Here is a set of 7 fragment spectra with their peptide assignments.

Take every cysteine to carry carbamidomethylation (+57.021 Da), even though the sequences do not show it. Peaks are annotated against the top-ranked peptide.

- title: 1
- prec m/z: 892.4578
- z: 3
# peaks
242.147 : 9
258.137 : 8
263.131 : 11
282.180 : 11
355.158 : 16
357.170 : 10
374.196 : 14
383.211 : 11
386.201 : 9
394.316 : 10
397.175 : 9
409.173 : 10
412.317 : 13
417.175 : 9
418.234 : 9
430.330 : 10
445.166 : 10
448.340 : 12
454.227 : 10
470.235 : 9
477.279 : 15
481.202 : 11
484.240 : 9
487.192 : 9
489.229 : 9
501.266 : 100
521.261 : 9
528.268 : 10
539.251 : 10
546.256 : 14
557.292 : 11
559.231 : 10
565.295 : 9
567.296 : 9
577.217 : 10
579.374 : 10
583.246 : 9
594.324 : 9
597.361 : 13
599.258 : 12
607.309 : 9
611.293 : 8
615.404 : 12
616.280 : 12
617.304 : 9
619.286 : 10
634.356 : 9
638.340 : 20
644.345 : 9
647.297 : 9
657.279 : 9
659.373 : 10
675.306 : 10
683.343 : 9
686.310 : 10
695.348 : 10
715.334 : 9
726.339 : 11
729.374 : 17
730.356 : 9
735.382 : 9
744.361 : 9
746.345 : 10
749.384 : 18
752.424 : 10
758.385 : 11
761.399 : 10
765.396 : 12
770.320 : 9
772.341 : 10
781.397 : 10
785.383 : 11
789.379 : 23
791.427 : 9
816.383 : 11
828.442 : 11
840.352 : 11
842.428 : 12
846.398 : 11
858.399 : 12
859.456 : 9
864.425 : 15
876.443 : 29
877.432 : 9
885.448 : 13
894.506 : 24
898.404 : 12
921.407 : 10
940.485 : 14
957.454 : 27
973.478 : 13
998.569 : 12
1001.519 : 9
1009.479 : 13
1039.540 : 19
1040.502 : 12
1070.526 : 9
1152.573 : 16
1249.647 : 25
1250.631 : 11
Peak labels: 501.27 [y4], 876.44 [y7], 957.45 [b9], 1249.65 [y10], 789.38 [b7], 749.38 [int(PLYFLD)], 729.37 [y6], 355.16 [int(PEQ)], 1152.57 [y9], 599.26 [y5-NH3], 282.18 [int(PAL)], 539.25 [int(YFLD)], 772.34 [b7-NH3], 454.23 [int(IQDP)], 528.27 [b5], 386.20 [y3-H2O], 634.36 [int(PLYFL)], 484.24 [y4-NH3]
Putative peptide: LVEEGFNPALIQDPLYFLDPEQK [90%]
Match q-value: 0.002 | From protein: long-chain-fatty-acid--CoA ligase (zgc:101540, A0A671VUI8) | Organism: Sparus aurata | Order not shown by the fragments: L1-G5, F6-N7, P8-A9, L10-D13, L15-Y16, L18-D19, P20-K23

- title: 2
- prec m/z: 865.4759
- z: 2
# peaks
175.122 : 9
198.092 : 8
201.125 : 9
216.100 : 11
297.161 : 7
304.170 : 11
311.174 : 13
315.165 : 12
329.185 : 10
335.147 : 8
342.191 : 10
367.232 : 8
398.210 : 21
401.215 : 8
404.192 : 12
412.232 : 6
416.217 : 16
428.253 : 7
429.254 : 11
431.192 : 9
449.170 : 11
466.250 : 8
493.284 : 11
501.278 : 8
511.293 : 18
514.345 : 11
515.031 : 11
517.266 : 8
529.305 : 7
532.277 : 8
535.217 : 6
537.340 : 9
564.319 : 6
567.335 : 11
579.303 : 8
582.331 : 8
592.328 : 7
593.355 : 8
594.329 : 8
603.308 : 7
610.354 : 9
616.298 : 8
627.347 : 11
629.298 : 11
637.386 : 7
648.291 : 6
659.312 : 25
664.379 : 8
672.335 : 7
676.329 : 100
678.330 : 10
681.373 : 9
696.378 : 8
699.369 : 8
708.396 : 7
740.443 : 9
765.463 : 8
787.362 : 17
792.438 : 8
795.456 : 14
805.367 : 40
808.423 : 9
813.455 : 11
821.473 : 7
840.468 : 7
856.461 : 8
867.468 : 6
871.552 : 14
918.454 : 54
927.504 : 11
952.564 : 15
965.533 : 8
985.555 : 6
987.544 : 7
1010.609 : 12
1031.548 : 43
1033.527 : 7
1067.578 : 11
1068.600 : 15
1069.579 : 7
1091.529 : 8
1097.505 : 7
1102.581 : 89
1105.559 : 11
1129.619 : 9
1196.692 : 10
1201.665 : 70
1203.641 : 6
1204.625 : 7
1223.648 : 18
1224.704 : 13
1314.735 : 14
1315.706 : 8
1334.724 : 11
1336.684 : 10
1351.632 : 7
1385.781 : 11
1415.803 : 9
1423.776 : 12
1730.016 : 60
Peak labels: 676.33 [y5], 1102.58 [y9], 1201.67 [y10], 918.45 [y7], 1031.55 [y8], 805.37 [y6], 659.31 [y5-NH3], 398.21 [b4-H2O], 511.29 [b5-H2O], 787.36 [y6-H2O], 416.22 [b4], 795.46 [b8-NH3], 1314.74 [y11], 311.17 [int(NTL-H2O)], 315.17 [b3], 449.17 [y3-NH3], 216.10 [int(NT)], 329.19 [int(NTL)], 1415.80 [y12], 201.13 [b2], 175.12 [y1], 610.35 [b6-H2O], 335.15 [y2], 856.46 [parent-H2O²⁺], 529.31 [b5], 592.33 [y10-H2O²⁺], 297.16 [b3-H2O], 428.25 [int(VNTL)], 708.40 [y12²⁺]
Putative peptide: TVNTLVALLEPLMCR [99%]
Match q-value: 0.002 | From protein: glucuronosyltransferase (LOC115573261, A0A671YTP2) | Organism: Sparus aurata | Order not shown by the fragments: T1-V2, P11-M13

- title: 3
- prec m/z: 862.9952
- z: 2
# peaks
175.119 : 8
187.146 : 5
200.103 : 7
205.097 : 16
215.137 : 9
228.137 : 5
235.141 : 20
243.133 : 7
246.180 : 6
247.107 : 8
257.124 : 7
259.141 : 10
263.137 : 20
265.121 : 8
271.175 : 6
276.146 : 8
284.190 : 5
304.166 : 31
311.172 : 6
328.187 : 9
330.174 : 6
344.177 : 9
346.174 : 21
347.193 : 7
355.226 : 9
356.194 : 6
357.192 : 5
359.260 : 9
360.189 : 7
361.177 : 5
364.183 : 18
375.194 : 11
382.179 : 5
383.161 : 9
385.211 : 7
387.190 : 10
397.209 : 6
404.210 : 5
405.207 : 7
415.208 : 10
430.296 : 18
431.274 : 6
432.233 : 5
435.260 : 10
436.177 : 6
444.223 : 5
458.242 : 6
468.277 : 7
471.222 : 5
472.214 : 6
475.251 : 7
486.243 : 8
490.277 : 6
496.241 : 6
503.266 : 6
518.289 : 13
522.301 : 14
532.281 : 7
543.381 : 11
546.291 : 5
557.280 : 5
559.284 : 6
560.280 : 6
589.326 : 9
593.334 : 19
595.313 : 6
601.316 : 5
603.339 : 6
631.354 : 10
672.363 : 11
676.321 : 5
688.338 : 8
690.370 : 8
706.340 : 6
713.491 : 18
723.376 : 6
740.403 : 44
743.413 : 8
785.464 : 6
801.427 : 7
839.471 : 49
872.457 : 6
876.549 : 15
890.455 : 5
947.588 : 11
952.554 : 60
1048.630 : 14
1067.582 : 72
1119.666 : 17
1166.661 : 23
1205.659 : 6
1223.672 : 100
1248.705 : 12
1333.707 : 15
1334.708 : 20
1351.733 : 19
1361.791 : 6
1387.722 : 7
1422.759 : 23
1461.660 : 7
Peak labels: 346.17 [b3-H2O], 235.14 [a2], 263.14 [b2], 364.18 [b3], 713.49 [y7], 430.30 [y4], 1119.67 [y11], 876.55 [y8], 1048.63 [y10], 1248.71 [y12], 543.38 [y5], 947.59 [y9], 359.26 [y3], 1361.79 [y13], 246.18 [y2]
Putative peptide: VYTLEATAYGLLALVK [99%]
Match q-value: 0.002 | Order not shown by the fragments: V1-Y2, G10-L11, V15-K16

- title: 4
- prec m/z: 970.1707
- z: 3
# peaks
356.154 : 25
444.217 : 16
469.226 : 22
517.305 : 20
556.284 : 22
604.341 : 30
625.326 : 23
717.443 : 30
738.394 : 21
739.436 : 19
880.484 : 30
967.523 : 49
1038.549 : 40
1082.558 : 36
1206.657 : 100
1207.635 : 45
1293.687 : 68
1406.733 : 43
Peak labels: 1206.66 [y12], 1293.69 [y13], 967.52 [y9], 1038.55 [y10], 1082.56 [b11], 880.48 [y8], 604.34 [y6], 625.33 [b6], 469.23 [int(PEEI)], 738.39 [b7], 517.31 [y5]
Putative peptide: LGVPEEISSAVCFLLSPAASYISGATLR [90%]
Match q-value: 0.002 | From protein: Peroxisomal trans-2-enoyl-CoA reductase (PECR, A0A671YLE6) | Organism: Sparus aurata | Order not shown by the fragments: L1-E6, S8-V11, C12-L15, P17-A18, Y21-I22, G24-R28

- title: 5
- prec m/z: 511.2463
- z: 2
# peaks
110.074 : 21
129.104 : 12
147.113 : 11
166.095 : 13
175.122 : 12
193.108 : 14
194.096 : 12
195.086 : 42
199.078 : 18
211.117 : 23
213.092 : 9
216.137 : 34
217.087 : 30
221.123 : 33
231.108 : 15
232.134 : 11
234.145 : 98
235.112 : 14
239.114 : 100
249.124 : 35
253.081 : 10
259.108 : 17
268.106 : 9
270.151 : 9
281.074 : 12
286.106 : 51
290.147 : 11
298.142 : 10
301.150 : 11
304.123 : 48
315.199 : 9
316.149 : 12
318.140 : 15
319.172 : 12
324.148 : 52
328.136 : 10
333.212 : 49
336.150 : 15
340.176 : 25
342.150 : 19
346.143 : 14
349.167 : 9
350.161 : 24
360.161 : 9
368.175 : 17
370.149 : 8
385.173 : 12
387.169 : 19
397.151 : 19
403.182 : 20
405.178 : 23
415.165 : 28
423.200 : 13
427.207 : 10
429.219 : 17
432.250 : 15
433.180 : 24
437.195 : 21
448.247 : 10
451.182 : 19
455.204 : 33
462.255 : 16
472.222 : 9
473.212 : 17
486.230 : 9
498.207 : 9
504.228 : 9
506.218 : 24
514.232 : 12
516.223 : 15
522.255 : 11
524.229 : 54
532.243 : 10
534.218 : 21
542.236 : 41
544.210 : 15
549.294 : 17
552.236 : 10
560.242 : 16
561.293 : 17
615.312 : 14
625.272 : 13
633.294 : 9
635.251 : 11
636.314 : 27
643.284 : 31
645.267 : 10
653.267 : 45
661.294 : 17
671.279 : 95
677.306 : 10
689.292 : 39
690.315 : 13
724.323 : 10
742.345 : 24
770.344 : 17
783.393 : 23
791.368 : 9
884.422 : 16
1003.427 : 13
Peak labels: 239.11 [b2], 234.15 [y2], 671.28 [b6-H2O], 333.21 [y3], 542.24 [b5-H2O], 689.29 [b6], 216.14 [y2-H2O], 455.20 [b4-H2O], 636.31 [y6], 783.39 [y7], 211.12 [a2], 110.07 [imm H], 403.18 [int(SSEV)], 451.18 [int(FSSE)], 549.29 [y5], 473.21 [b4], 368.18 [b3-H2O], 770.34 [b7-H2O], 661.29 [a6], 462.26 [y4], 884.42 [y8], 560.24 [b5], 316.15 [int(SEV)], 147.11 [y1], 315.20 [y3-H2O]
Putative peptide: HTFSSEVSK [99%]
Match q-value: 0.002 | From protein: Protein disulfide-isomerase A4 (PDIA4, A0A671WKI0) | Organism: Sparus aurata | Order not shown by the fragments: none

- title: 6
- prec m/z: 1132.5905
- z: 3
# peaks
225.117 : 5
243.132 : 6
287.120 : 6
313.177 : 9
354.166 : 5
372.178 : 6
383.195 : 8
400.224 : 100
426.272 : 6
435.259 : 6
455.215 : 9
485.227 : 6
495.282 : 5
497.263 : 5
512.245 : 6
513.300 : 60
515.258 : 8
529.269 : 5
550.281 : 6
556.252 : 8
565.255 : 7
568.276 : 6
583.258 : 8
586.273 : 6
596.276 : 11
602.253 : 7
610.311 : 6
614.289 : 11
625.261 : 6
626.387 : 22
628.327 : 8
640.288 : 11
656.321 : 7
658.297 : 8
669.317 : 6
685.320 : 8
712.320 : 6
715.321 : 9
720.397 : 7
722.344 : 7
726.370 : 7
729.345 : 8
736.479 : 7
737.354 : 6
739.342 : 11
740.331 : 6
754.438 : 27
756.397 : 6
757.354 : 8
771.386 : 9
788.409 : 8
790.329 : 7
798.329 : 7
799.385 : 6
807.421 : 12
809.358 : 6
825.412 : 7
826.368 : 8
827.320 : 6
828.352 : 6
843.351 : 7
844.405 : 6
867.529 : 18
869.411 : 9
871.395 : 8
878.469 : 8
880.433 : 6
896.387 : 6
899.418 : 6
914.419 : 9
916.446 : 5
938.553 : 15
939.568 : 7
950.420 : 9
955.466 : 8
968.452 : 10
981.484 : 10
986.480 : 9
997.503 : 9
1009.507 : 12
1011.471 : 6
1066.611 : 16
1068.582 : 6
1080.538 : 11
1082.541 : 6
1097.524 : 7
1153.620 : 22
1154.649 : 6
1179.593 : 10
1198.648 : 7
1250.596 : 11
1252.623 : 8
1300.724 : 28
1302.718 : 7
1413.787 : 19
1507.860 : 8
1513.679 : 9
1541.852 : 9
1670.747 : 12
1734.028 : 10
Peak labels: 400.22 [y3], 513.30 [y4], 1300.72 [y11], 754.44 [y6], 626.39 [y5], 1413.79 [y12], 867.53 [y7], 1066.61 [y9], 938.55 [y8], 1670.75 [b17], 640.29 [b6-H2O], 739.34 [b7-H2O], 968.45 [b10-H2O], 1541.85 [y13], 986.48 [b10], 455.22 [b4-H2O], 383.20 [y3-NH3], 658.30 [b6], 583.26 [b5-H2O], 757.35 [b7], 1097.52 [b11-H2O], 1068.58 [y19-NH3²⁺], 740.33 [b7-NH3], 372.18 [b3], 844.41 [b8], 243.13 [b2], 225.12 [b2-H2O], 354.17 [b3-H2O]
Putative peptide: ELETQGVSAAEAGDLQAALQLFSQAIQILPQR [90%]
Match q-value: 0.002 | From protein: Tetratricopeptide repeat protein 36 (TTC36, A0A671XVP9) | Organism: Sparus aurata | Order not shown by the fragments: E1-L2, T4-G6, E11-A17, A18-L19, F22-S23, P30-R32

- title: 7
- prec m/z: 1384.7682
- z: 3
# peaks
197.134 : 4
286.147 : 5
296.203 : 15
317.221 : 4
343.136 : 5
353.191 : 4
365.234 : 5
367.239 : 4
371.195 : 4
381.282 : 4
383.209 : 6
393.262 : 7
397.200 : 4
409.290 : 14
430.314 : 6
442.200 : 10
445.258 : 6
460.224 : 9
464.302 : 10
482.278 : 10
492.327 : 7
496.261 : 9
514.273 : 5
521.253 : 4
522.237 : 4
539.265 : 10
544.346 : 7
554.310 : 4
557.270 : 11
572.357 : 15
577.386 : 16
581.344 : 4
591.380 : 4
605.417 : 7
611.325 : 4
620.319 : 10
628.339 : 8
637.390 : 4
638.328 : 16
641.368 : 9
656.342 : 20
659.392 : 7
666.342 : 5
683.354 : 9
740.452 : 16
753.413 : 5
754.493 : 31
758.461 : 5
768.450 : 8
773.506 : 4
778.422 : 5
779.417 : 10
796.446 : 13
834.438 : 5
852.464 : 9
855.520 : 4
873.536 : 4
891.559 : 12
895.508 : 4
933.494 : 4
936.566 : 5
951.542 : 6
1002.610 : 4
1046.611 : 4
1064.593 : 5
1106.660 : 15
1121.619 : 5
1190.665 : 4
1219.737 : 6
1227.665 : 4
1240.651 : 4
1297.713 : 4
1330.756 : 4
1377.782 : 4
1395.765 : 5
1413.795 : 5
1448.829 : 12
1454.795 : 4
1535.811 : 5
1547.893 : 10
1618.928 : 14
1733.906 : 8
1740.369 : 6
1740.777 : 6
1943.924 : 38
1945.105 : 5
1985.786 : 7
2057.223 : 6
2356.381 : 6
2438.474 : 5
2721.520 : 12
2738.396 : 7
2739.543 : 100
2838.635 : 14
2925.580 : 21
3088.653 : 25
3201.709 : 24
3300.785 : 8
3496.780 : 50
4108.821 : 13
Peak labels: 2739.54 [y26], 754.49 [y7], 3088.65 [y29], 3201.71 [y30], 2925.58 [y28], 1618.93 [y15], 1448.83 [y13], 891.56 [y8], 2721.52 [y26-H2O], 442.20 [b5-H2O], 1547.89 [y14], 3300.79 [y31], 1219.74 [y11], 1535.81 [y29-H2O²⁺], 1064.59 [b11], 1395.77 [b14-H2O], 834.44 [b9-H2O], 1330.76 [y12-NH3], 317.22 [y3], 1454.80 [y28-NH3²⁺], 933.49 [b10-H2O], 371.20 [int(SSPV)], 1227.67 [b12]
Putative peptide: VADSSPVPVVLYSVPANTGLELPLDAVTQLSQHPNILGLK [90%]
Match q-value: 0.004 | From protein: 4-hydroxy-2-oxoglutarate aldolase, mitochondrial (HOGA1, A0A671WT36) | Organism: Sparus aurata | Order not shown by the fragments: V1-V9, S13-V14, P15-D25, T28-Q29, L30-Q32, P34-L37, G38-K40

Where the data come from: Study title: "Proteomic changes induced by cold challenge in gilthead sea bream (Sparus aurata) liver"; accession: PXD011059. The sample is from Sparus aurata. The study examines how liver protein abundance in juvenile gilthead sea bream changes when water temperature drops, mimicking winter conditions. Fish in recirculating aquaculture tanks were cooled from 18 °C to 11 °C over 4 weeks, then held at 11 °C for 4 more weeks. Livers were sampled at the start (t0), end of cooling (t1) and end of cold maintenance (t2), pooled in three pools of three fish per time point, and analysed by label-free shotgun proteomics with two technical replicates. Liver lysed in urea/thiourea/CHAPS buffer with TissueLyser; filter-aided sample preparation (reduction, alkylation, trypsin); nanoLC (NanoAcquity) coupled to Q-TOF Ultima MS/MS; Sequest-HT in Proteome Discoverer; label-free quantification. Proteolysis: trypsin. Tandem mass spectra were obtained on Q-Tof Ultima.